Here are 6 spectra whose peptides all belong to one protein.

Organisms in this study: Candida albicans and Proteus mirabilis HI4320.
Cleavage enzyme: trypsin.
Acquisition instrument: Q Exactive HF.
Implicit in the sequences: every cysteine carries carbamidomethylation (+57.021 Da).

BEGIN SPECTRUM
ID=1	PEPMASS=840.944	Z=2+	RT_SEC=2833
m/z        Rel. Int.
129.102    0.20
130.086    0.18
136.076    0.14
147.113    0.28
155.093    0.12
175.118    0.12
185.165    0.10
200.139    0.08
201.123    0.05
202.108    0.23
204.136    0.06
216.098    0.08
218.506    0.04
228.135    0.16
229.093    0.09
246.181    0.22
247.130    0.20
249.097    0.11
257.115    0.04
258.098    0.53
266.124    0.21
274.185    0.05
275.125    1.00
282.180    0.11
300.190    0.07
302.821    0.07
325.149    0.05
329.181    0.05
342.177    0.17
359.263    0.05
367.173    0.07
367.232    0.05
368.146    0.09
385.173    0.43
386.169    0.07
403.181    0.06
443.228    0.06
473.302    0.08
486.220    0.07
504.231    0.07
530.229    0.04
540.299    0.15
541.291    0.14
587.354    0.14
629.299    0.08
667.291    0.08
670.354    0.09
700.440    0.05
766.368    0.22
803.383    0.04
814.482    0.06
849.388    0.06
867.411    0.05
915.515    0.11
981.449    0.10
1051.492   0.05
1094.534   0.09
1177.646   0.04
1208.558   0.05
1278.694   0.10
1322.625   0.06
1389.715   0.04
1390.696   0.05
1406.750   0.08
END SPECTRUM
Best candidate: HHQTYVTNLNNLVK, 99%
Matched peaks: 275.125 is b2; 385.173 is b3-18; 147.113 is y1; 766.368 is b6; 246.181 is y2; 266.124 is HQ internal; 129.102 is y1-18; 247.130 is a2; 130.086 is y1-17; 342.177 is NLN internal; 228.135 is NL internal; 587.354 is y5; 136.076 is immonium Y; 915.515 is y8; 1278.694 is y11; 981.449 is b8; 229.093 is NN internal; 1094.534 is b9; 667.291 is b5; 216.098 is TN internal; 473.302 is y4; 200.139 is NL-28 internal; 1406.750 is y12; 367.173 is HQT internal; 486.220 is b4-18; 504.231 is b4; 849.388 is b7-18; 814.482 is y7; 1322.625 is b11; 403.181 is b3; 359.263 is y3; 201.123 is VT internal; 867.411 is b7; 329.181 is TNL internal; 1208.558 is b10; 700.440 is y6; 1389.715 is y12-17; 257.115 is b2-18; 1177.646 is y10

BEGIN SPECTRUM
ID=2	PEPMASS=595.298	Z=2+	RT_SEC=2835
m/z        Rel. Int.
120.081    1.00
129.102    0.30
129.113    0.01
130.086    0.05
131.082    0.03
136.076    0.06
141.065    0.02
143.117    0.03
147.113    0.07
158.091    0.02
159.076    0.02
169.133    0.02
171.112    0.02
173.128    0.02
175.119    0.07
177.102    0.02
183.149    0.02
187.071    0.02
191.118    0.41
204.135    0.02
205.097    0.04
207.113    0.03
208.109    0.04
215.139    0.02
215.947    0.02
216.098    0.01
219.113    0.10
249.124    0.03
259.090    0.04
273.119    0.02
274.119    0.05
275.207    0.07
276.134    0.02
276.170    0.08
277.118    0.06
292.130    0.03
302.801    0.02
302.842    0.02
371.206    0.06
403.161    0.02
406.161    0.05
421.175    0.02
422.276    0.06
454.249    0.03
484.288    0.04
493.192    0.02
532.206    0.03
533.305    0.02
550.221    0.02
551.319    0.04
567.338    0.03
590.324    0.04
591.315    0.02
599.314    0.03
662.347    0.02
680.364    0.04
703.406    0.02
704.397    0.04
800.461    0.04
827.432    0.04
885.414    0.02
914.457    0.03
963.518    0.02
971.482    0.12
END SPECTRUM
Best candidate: AFGSFEEFKK, 99%
Matched peaks: 120.081 is immonium F; 191.118 is a2; 129.102 is y1-18; 971.482 is y8; 219.113 is b2; 276.170 is FK internal; 275.207 is y2; 147.113 is y1; 277.118 is FE internal; 422.276 is y3; 274.119 is FGS-18 internal; 406.161 is FEE internal; 130.086 is y1-17; 259.090 is EE internal; 205.097 is FG internal; 680.364 is y5; 827.432 is y6; 551.319 is y4; 249.124 is FE-28 internal; 914.457 is y7; 292.130 is FGS internal; 421.175 is GSFE internal; 662.347 is y5-18; 276.134 is b3; 177.102 is FG-28 internal; 493.192 is SFEE internal; 533.305 is y4-18

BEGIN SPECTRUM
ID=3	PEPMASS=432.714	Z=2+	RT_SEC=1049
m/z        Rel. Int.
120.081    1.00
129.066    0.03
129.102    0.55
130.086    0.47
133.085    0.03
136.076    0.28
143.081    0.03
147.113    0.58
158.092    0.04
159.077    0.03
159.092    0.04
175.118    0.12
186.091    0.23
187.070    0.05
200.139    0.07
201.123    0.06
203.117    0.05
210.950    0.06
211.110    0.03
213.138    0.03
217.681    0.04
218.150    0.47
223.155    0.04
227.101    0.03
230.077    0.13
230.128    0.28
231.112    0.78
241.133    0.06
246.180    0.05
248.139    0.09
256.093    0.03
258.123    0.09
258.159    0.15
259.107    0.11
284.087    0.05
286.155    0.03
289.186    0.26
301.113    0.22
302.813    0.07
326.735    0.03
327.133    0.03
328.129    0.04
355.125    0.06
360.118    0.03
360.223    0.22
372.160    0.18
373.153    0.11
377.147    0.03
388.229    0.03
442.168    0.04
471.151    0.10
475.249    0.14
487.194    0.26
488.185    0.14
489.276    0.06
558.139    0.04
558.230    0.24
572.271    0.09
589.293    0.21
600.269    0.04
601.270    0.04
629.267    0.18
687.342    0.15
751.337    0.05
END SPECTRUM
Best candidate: QFNDAAAK, 99%
Matched peaks: 120.081 is immonium F; 147.113 is y1; 129.102 is y1-18; 130.086 is y1-17; 218.150 is y2; 487.194 is b4-18; 289.186 is y3; 558.230 is b5-18; 301.113 is NDA internal; 360.223 is y4; 589.293 is y6; 629.267 is b6-18; 475.249 is y5; 230.077 is ND internal; 259.107 is b2-17; 373.153 is b3-17; 572.271 is y6-17; 258.123 is b2-18; 248.139 is a2; 200.139 is y2-18; 201.123 is y2-17; 187.070 is DA internal; 143.081 is AA internal; 159.077 is DA-28 internal; 377.147 is FND internal

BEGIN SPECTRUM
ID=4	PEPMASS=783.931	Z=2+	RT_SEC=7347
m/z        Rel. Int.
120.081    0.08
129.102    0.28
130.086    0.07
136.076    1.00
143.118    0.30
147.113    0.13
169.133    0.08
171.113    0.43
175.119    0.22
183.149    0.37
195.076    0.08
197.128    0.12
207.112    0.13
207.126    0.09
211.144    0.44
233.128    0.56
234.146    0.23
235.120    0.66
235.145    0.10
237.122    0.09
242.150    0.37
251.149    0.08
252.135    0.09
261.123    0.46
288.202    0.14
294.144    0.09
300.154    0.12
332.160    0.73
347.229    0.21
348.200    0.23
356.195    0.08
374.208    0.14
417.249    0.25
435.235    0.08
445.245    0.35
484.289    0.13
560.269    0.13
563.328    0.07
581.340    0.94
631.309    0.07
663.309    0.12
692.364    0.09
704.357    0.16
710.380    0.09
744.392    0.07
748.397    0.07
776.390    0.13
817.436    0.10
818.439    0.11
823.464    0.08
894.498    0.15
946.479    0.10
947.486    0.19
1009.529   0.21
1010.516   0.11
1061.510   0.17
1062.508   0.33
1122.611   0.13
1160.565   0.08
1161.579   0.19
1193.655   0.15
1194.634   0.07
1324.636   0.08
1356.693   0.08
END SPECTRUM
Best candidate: LPYALDALEPHISK, 99%
Matched peaks: 136.076 is immonium Y; 581.340 is y5; 332.160 is PYA internal; 211.144 is b2; 183.149 is a2; 445.245 is b4; 129.102 is y1-18; 417.249 is a4; 234.146 is y2; 348.200 is PHI internal; 1009.529 is y9; 347.229 is y3; 894.498 is y8; 1193.655 is y11; 374.208 is b3; 560.269 is PYALD internal; 1122.611 is y10; 484.289 is y4; 147.113 is y1; 300.154 is ALD internal; 692.364 is y6-18; 710.380 is y6; 435.235 is PHIS internal; 823.464 is y7; 356.195 is b3-18; 563.328 is y5-18; 744.392 is b7; 631.309 is PYALDA internal; 130.086 is y1-17
Apparently also in the isolation window: GLAYVDELSAEEIR, charge 2, m/z 782.90; its peaks: 171.113 is b2; 175.119 is y1; 242.150 is b3; 288.202 is y2; 704.357 is y6; 817.436 is y7; 946.479 is y8; 1061.510 is y9

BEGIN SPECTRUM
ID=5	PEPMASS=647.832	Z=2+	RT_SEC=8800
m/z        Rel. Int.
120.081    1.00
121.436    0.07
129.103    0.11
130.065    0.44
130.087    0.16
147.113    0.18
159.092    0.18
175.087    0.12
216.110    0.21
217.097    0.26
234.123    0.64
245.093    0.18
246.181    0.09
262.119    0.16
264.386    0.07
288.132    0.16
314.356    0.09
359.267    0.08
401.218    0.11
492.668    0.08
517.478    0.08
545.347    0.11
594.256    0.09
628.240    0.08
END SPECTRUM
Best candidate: NFGSGWTWLVK, 99%
Matched peaks: 120.081 is immonium F; 234.123 is a2; 147.113 is y1; 245.093 is b2-17; 159.092 is immonium W; 130.087 is y1-17; 262.119 is b2; 545.347 is y4; 129.103 is y1-18; 401.218 is TWL internal; 246.181 is y2; 359.267 is y3

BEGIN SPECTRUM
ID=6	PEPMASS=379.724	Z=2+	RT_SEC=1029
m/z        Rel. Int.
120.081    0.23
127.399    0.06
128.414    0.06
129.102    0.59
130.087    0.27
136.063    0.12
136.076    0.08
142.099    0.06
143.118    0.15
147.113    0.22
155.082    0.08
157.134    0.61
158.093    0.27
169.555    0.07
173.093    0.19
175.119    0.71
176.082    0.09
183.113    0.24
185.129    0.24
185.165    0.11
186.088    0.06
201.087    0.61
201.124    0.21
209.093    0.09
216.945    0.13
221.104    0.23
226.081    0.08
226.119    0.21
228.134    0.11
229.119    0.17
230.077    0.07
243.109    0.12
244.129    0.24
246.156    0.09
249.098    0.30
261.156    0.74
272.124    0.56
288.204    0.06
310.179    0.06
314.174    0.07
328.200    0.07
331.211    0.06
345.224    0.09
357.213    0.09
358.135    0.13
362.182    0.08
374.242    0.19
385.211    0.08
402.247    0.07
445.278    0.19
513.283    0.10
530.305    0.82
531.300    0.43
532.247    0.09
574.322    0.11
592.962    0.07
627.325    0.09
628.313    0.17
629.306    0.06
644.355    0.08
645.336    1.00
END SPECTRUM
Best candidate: IAEAINK, 99%
Matched peaks: 261.156 is y2; 157.134 is a2; 129.102 is y1-18; 272.124 is AEA internal; 130.087 is y1-17; 185.129 is b2; 244.129 is y2-17; 147.113 is y1; 445.278 is y4; 374.242 is y3; 574.322 is y5; 357.213 is y3-17; 385.211 is b4; 314.174 is b3

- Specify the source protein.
  Superoxide dismutase (sodB, B4EWM7, Proteus mirabilis).

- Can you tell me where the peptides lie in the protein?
  LPYALDALEPHISK (8-21), HHQTYVTNLNNLVK (31-44), IAEAINK (93-99), AFGSFEEFKK (100-109), QFNDAAAK (110-117), NFGSGWTWLVK (118-128).

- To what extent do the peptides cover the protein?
  The protein has 192 residues and they cover 64 of them (33%).